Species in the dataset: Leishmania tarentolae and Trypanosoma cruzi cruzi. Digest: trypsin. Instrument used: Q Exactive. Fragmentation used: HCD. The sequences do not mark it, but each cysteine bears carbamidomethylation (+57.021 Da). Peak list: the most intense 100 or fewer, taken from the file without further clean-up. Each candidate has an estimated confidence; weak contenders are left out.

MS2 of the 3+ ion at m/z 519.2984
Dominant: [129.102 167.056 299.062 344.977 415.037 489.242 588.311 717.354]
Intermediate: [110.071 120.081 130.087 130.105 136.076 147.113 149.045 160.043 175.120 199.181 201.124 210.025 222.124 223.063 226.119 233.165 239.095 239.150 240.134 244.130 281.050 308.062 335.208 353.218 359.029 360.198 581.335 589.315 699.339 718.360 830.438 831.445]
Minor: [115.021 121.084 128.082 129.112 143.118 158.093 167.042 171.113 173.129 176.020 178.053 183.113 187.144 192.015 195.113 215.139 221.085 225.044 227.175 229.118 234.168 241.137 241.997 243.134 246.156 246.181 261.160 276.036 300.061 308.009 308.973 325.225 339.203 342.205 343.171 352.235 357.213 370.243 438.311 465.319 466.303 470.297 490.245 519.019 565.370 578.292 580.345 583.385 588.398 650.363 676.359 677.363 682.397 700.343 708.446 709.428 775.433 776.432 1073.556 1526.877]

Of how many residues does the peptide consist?
Length: 13 residues.

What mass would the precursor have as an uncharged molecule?
Computed: 1554.873 Da. Method: (m/z − 1.00728) × 3.

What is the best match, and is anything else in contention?
1. QKLLDKIEVENAR [0.99]

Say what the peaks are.
b2-18(2+) (120.081), imm(R) (129.112), y1-17 (158.093), y1 (175.120), b4-18(2+) (233.165), b2-18 (239.150), b2-17 (240.134), b2-17 M+1 (241.137), y2 (246.156), int. LLD (342.205), y3-17 (343.171), b3-18 (352.235), b3-17 (353.218), int. LDK (357.213), y3 (360.198), b3 (370.243), b4-18 (465.319), b4-17 (466.303), int. KLLD (470.297), y4 (489.242), y4 M+1 (490.245), b5-18 (580.345), b5-17 (581.335), y5 (588.311), y5 M+1 (589.315), y11(2+) (650.363), y6-18 (699.339), y6-18 M+1 (700.343), b6-18 (708.446), b6-17 (709.428), y6 (717.354), y6 M+1 (718.360), y7 (830.438), y7 M+1 (831.445), y9 (1073.556)

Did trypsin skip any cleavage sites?
2 in total, after K2 and K6.

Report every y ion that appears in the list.
y1, y2, y3, y4, y5, y6, y7, y9 and y11.

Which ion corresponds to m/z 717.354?
m/z 717.354 is labelled y6, which refers to the last 6 residues (EVENAR), charge 1+.

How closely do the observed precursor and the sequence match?
The calculated value is m/z 519.2983, and the resulting error is +0.3 ppm.